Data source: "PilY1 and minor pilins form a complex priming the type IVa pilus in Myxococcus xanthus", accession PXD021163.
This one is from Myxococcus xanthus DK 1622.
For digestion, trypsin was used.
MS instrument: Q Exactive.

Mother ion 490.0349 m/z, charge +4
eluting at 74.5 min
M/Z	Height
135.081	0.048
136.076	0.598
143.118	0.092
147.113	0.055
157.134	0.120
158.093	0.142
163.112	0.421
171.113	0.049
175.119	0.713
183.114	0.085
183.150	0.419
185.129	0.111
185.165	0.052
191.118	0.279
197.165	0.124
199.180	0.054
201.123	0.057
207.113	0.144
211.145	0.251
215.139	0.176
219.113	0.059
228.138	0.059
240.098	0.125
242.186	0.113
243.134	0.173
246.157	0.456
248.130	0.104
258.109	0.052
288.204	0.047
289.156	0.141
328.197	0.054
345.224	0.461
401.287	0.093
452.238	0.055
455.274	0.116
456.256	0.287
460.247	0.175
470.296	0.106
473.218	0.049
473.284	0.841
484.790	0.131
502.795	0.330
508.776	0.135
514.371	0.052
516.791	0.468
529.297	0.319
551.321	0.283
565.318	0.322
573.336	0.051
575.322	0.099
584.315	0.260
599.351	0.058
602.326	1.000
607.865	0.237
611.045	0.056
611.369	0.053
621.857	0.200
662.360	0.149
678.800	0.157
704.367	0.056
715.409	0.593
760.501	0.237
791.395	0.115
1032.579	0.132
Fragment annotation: 143.118 VA-CO internal, 158.093 y1-NH3, 171.113 VA internal, 175.119 y1, 183.114 IS-H2O internal, 183.150 LP-CO internal, 201.123 IS internal, 211.145 LP internal, 215.139 LE-CO internal, 240.098 EQ-H2O internal, 242.186 b2, 243.134 LE internal, 246.157 y2, 258.109 EQ internal, 328.197 y3-NH3, 345.224 y3, 455.274 y4-H2O, 456.256 y4-NH3, 460.247 b8²⁺, 470.296 KDLL internal, 473.284 y4, 516.791 b9²⁺, 565.318 b10²⁺, 584.315 y5-H2O, 602.326 y5, 621.857 b11²⁺, 715.409 y6, 1032.579 b9
Candidates:
  KISSM[Oxidation]KDLLPILEQVAR - confident
Modified residues: oxidation on M5; Chemical formula: C86H153N23O26S; Theoretical neutral mass: 1956.1078 Da; Error: +1.4 ppm; Intensity explained: 61%; Bonds covered: 10 of 16; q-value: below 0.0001; Protein match: Chaperonin GroEL 2 (groEL2, Q1D2S1); Neutral mass: 1956.110 Da; Order taken from the database: K1-I2, S3-L8